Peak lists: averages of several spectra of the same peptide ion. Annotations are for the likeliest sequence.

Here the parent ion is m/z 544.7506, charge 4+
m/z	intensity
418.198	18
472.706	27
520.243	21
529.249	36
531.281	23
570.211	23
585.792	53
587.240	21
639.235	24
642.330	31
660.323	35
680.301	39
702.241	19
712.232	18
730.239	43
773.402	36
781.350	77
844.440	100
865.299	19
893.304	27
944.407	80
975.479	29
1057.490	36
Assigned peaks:
m/z 472.706: y8^2
m/z 520.243: y9-H2O^2
m/z 529.249: y9^2
m/z 570.211: b5
m/z 585.792: y10^2
m/z 642.330: y11^2
m/z 680.301: y6
m/z 702.241: a6
m/z 712.232: b6-H2O
m/z 730.239: b6
m/z 781.350: y7
m/z 865.299: a7
m/z 893.304: b7
m/z 944.407: y8
m/z 1057.490: y9
Peptide matches:
1. FYSGDC(cam)YIILYTHHSGDK	high
PTMs: carbamidomethylation on C6
Elemental formula: C99H138N24O30S
Matched intensity: 66%
Order not fixed by the main ion series: F1-D5, H13-K18

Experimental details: Source species: Zea mays. Fragmentation was carried out by CID.